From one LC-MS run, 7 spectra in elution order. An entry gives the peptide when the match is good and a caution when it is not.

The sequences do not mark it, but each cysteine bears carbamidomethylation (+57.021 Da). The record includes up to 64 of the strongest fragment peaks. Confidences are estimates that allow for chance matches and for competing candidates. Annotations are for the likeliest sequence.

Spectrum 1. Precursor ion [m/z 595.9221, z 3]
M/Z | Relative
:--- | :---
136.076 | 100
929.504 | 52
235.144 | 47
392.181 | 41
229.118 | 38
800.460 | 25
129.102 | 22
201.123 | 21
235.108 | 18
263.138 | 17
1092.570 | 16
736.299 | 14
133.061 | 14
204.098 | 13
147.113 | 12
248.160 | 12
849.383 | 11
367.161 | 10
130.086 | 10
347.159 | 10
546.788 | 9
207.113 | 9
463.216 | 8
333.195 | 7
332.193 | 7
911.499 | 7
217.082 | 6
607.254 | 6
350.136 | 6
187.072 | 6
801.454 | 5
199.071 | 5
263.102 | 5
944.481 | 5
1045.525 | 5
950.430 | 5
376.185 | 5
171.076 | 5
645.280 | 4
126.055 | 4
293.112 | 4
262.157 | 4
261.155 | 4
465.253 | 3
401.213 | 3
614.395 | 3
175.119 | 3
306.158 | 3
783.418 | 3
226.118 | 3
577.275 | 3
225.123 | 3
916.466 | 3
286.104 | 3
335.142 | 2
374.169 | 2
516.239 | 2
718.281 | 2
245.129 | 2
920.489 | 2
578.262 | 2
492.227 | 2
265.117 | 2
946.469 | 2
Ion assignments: y1+ +K (147.113), y2+ +T (248.160), y4+ +ED (492.227), y5+ +D (607.254), y6+ +E (736.299), y7+ +I (849.383), y8+ +T (950.430), b2+ +ES (217.082), y1-H2O+ (129.102), y1-NH3+ (130.086), b2-H2O+ (199.071), b3-H2O+ (286.104)
Candidate: ESSESTNTTIEDEDTK 90%
Bonds covered: 8 of 15 | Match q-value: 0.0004 | Order not fixed by the main ion series: E1-S2, S3-T8, E13-D14

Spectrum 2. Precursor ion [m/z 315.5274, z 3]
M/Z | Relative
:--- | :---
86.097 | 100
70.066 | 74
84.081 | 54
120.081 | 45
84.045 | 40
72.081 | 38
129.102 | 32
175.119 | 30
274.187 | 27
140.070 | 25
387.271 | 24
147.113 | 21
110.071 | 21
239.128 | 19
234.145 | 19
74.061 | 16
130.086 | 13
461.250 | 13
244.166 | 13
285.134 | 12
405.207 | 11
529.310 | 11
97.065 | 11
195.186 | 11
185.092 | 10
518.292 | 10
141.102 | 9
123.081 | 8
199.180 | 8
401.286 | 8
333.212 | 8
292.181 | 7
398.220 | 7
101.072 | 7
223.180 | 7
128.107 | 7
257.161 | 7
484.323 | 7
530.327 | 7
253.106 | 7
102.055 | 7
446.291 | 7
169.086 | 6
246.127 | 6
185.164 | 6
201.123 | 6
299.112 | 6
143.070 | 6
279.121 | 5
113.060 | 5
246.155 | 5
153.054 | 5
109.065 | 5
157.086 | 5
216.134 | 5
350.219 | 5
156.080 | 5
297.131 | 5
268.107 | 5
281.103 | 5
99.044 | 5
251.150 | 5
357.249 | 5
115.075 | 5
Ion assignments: y1+ +R (175.119), y2+ +V (274.187), y3+ +L (387.271), y4+ +P (484.323), b2+ +KQ (257.161), b4+ +FG (461.250), b2-H2O++ (120.081), Imm-P (70.066), Imm-V (72.081), Imm-Q-NH3 (84.045), Imm-K-NH3 (84.081), Imm-L/I (86.097), Imm-Q (101.072)
Candidate: KQFGPLVR 98%
Bonds covered: 5 of 7 | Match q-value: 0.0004 | Order not fixed by the main ion series: K1-Q2, F3-G4

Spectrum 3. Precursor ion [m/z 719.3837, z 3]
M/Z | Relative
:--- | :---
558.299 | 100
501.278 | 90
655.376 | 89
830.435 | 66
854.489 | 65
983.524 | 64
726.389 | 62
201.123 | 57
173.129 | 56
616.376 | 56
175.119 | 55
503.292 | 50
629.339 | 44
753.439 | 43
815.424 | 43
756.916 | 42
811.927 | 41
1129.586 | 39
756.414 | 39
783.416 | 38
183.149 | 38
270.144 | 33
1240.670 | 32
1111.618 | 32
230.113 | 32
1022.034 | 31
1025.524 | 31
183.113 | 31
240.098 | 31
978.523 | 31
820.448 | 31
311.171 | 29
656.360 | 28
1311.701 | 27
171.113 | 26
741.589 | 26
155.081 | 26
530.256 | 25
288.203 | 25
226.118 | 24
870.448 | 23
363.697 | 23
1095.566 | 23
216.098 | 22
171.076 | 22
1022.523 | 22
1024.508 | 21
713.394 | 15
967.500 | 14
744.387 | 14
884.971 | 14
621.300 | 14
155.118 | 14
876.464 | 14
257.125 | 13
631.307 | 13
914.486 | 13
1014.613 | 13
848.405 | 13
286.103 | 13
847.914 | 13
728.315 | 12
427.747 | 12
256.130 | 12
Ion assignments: y1+ +R (175.119), y2+ +L (288.203), y4+ +TN (503.292), y5+ +L (616.376), y6+ +H (753.439), y7+ +T (854.489), y7++ (427.747), y8+ +E (983.524), y9+ +K (1111.618), y10+ +E (1240.670), y11+ +A (1311.701), y11++ (656.360), y13++ +SL (756.414), y14++ +Q (820.448), y17++ +STQ (978.523), y18++ +S (1022.034), b2+ +LS (201.123), y14-NH3++ (811.927), b2-H2O+ (183.113), b3-H2O+ (270.144), a2+ (173.129), y13++ isotope (756.916)
Candidate: LSSTQQSLAEKETHLTNLR 99%
Bonds covered: 14 of 18 | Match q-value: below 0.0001 | Order not fixed by the main ion series: S3-Q5, S7-L8, T16-N17

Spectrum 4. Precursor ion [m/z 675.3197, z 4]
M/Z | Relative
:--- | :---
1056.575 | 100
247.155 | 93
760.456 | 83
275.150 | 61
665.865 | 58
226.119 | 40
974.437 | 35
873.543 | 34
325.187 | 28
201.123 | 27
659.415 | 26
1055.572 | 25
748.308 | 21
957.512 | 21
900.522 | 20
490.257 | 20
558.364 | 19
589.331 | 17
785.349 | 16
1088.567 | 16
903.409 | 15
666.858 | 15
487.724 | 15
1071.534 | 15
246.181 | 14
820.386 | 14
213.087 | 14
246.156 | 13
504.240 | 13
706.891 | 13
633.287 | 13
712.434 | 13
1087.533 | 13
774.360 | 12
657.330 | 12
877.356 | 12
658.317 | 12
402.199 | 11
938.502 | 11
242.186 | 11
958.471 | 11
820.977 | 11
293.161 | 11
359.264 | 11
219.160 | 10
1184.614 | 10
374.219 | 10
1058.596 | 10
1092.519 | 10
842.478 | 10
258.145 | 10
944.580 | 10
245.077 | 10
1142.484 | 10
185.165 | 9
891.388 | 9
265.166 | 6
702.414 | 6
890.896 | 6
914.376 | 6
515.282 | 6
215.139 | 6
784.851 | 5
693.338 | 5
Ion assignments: y2+ +AR (246.156), y4+ +EE (504.240), y5+ +E (633.287), y6+ +D (748.308), y7+ +E (877.356), b2-H2O+ (213.087)
Candidate: ETIKENIKEHLLDEEEDEEEAR 60%

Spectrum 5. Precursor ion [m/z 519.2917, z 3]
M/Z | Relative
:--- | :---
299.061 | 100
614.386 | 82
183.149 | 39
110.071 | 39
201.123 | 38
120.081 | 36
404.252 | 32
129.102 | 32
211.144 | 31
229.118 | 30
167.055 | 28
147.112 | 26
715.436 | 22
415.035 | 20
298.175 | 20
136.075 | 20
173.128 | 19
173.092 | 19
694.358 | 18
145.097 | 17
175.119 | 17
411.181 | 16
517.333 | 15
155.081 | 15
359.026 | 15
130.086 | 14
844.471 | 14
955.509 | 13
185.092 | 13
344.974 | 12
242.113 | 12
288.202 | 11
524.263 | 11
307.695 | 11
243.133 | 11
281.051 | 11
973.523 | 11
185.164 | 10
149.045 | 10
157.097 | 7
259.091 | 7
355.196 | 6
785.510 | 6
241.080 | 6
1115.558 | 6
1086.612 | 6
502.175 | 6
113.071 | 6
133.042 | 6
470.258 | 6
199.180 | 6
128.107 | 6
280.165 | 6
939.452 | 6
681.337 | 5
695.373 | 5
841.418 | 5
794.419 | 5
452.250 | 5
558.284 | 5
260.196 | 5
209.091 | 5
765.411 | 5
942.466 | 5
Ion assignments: y1+ +K (147.112), y2+ +I (260.196), y4+ +GS (404.252), y5+ +I (517.333), y6+ +P (614.386), y6++ (307.695), y7+ +T (715.436), y8+ +E (844.471), y9+ +E (973.523), y10+ +I (1086.612), b2+ +AT (173.092), b5+ +SPL (470.258), b8+ +IEE (841.418), b9+ +T (942.466), y1-H2O+ (129.102), y1-NH3+ (130.086), y9-H2O+ (955.509), b2-H2O+ (155.081), b3-H2O+ (242.113), b5-H2O+ (452.250), a2+ (145.097), SPL-H2O internal (280.165), SPL internal (298.175), PIGS internal (355.196)
Candidate: ATSPLIEETPIGSIK 99%
Bonds covered: 10 of 14 | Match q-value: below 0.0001 | Order not fixed by the main ion series: A1-T2, S3-L5, G12-S13

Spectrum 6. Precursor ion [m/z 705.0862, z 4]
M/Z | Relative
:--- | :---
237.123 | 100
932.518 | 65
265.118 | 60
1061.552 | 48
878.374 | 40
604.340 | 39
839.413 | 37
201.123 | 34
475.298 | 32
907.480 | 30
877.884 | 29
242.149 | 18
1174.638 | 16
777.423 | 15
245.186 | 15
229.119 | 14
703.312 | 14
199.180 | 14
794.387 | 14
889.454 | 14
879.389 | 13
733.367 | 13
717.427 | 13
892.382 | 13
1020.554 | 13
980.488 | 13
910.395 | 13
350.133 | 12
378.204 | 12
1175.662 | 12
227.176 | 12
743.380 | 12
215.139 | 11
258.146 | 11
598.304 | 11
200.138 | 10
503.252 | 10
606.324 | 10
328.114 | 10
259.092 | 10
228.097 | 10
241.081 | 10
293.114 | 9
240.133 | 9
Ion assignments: y4+ (475.298), y5+ +E (604.340), y6+ +L (717.427), y8+ +SQ (932.518), y9+ +E (1061.552), y10+ +L (1174.638), y15++ (839.413), b2+ +TY (265.118), b3+ +L (378.204), b5+ +LD (606.324), b8+ +GSC (910.395), b8-H2O+ (892.382), a2+ (237.123), LL-CO internal (199.180), LD-CO internal (201.123), TL internal (215.139), LL internal (227.176), LD internal (229.119), EE-H2O internal (241.081), QL internal (242.149), EE internal (259.092)
Candidate: TYLLDGSCMVEESGTLESQLEATKR 90%
Bonds covered: 11 of 24 | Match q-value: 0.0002 | Order not fixed by the main ion series: T1-Y2, L4-D5, G6-C8, M9-V10, E11-T15, S18-Q19, A22-R25

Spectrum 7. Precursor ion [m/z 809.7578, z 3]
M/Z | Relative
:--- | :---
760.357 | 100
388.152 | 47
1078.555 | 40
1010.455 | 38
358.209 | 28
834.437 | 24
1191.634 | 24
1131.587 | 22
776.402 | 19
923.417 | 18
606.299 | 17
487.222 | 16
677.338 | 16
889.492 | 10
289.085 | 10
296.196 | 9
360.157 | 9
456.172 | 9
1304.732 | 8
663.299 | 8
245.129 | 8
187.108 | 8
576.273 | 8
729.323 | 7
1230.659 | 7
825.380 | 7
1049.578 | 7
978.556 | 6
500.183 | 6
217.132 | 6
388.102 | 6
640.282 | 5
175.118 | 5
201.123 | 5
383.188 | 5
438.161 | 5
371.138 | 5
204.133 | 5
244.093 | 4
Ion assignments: y2+ +GK (204.133), y8+ (576.273), y9+ +S (663.299), y10+ +P (760.357), y11+ +Y (923.417), y12+ +S (1010.455), b4+ (383.188), b9+ (834.437), b11+ +PF (1078.555), b12+ +L (1191.634), b13+ +L (1304.732), y2-NH3+ (187.108), b7-H2O+ (606.299), LS internal (201.123), PF-CO internal (217.132), PF internal (245.129), LPF internal (358.209)
Candidate: TPPSPGSPLPFLLLSYPSGGSGGGGK 90%
Bonds covered: 11 of 25 | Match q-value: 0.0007 | Order not fixed by the main ion series: T1-S4, P5-L9, P10-F11, G19-G24, G25-K26

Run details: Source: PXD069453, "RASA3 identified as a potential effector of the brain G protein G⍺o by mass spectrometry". Derived from Mus musculus. Whole brain lysate pretreated with GDP or GTPγS; anti-Gαo or control IgG crosslinked-bead IP; short SDS-PAGE gel plug, in-gel trypsin digestion; nanoACQUITY UPLC C18, Q Exactive Plus DDA HCD. The sample: material: whole brain lysate immunoprecipitate; treatment: anti-Gαo IP, GTPγS; dose: 100 µM nucleotide; extract: gel plug in-gel tryptic digest. Protein digestion was performed with trypsin. Instrument: Q Exactive Plus.